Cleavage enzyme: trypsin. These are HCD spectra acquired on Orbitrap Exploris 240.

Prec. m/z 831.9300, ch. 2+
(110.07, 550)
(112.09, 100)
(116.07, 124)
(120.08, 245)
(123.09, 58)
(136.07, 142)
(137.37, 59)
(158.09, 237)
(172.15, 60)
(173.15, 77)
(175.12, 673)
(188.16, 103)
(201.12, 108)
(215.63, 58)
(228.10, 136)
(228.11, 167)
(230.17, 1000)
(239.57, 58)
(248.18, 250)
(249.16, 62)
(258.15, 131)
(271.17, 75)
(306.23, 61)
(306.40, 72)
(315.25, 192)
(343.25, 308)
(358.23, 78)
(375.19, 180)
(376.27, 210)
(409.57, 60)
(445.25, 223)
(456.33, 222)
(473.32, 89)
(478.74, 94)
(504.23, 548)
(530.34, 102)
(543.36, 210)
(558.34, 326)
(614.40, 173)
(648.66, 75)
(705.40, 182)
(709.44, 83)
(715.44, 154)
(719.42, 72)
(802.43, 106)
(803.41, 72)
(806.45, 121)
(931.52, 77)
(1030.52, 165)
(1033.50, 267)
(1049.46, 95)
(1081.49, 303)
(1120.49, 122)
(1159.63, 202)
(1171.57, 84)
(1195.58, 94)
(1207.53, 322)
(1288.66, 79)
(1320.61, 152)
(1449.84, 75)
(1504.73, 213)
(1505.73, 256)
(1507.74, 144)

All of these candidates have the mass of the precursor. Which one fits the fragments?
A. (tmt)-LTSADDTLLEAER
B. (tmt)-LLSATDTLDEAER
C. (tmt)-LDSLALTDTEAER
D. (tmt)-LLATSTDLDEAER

B - (tmt)-LLSATDTLDEAER. Counting the matched b and y ions gives 7 for A, 15 for B, 7 for C and 11 for D.

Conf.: almost certain, 99%
Fragment assignments: 112.09 is immonium R-NH3 | 158.09 is y1-NH3 | 175.12 is y1 | 230.17 is intact tag | 315.25 is a1 | 343.25 is b1 | 375.19 is y3 | 456.33 is b2 | 504.23 is y4 | 543.36 is b3 | 614.40 is b4 | 715.44 is b5 | 931.52 is b7 | 1049.46 is y9 | 1120.49 is y10 | 1159.63 is b9 | 1207.53 is y11 | 1288.66 is b10 | 1320.61 is y12